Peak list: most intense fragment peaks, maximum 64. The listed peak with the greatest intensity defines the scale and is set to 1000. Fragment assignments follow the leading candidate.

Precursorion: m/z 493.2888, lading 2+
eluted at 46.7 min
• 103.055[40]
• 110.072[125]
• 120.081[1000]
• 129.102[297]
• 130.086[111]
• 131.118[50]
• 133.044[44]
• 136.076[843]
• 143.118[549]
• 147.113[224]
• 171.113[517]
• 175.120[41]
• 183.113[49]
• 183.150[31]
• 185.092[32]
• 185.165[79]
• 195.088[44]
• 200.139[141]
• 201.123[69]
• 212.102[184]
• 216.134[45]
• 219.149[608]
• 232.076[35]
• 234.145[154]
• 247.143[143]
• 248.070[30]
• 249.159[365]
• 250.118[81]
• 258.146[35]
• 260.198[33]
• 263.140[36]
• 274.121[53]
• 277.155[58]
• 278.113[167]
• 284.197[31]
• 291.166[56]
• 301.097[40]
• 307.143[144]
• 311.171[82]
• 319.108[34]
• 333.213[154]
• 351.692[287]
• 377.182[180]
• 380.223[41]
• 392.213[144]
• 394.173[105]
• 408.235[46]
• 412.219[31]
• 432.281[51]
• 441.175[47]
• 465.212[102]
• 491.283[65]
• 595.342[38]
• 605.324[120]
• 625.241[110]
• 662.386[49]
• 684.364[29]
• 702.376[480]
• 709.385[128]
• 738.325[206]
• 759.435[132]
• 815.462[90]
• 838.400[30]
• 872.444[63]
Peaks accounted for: y1 +K (147.11), y2 +S (234.15), y3 +G (291.17), y4 +T (392.21), y5 +V (491.28), y6 +N (605.32), y7 +P (702.38), y7^2 (351.69), y8 +L (815.46), y8^2 (408.24), b2 +AV (171.11), b3 +L (284.20), y1-H2O (129.10), y1-NH3 (130.09), y2-H2O (216.13), y7-H2O (684.36), a2 (143.12), int(VTG) (258.15), int(PNV) (311.17), int(PNVT) (412.22)
Call: AVLPNVTGSK
Match confidence: 99%
Calculated mass: 984.5604 Da
Share of listed intensity explained: 36%
Cleavages seen: 8 of 9
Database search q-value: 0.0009
Measured neutral mass: 984.563 Da
Order not fixed by the main ion series: A1-V2
Looks chimeric with: FVLC[Carbamidomethyl]ASC[Carbamidomethyl]K, 2+, precursor 492.74. Ions: b2 (247.14), y2 (307.14), y3 (394.17), y4 (465.21), y5 (625.24), y6 (738.33)

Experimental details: The peptides result from digestion with trypsin. MS instrument: Q Exactive | fragmentation: HCD.